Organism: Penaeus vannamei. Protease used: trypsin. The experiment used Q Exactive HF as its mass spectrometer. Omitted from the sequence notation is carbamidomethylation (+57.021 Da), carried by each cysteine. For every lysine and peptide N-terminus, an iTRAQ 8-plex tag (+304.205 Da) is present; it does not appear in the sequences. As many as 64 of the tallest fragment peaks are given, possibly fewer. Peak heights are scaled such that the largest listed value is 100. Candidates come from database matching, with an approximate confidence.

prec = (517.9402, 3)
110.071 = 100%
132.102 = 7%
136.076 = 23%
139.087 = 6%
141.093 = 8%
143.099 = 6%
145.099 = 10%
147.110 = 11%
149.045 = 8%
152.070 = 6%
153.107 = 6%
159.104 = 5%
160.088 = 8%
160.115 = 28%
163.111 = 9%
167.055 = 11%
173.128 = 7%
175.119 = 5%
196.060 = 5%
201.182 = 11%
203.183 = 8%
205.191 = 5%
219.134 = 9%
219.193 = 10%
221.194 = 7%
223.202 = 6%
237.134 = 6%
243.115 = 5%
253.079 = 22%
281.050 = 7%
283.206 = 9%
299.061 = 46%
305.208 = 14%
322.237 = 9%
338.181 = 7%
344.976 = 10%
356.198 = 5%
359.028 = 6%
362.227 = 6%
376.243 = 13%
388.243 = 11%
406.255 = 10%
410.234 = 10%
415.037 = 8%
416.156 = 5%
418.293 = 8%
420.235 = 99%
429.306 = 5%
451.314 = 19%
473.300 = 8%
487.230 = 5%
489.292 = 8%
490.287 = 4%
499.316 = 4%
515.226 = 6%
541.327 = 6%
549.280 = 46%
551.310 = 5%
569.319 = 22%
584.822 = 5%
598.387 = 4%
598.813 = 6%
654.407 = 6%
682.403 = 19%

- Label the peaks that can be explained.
  imm. H (110.071); y1 (132.102); imm. Y (136.076); y2 (219.134); y3-H2O (338.181); y3 (356.198); b1 (406.255); b4^2+ (410.234); HYD internal (416.156); HYDV internal (515.226); a2 (541.327); b6^2+ (549.280); b2-H2O (551.310); b2 (569.319); b7^2+ (598.813); a3 (654.407); b3 (682.403)

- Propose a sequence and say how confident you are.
  TYLHYDVHSL, probability 0.99